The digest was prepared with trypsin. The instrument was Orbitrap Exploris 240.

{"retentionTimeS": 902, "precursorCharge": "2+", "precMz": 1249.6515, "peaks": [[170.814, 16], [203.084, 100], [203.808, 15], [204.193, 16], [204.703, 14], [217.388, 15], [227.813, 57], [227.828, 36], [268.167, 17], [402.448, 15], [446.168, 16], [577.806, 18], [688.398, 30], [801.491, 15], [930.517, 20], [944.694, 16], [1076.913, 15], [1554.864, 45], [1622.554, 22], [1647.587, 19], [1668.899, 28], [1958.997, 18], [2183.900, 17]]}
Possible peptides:
  ATIQADMVNPDWLIEIAVTAAQK: low, 60%
Peak annotations:
ion	m/z
y14	1554.864
y7	688.398
y15	1668.899
y9	930.517
b3-H2O	268.167
int(QADM)	446.168
y8	801.491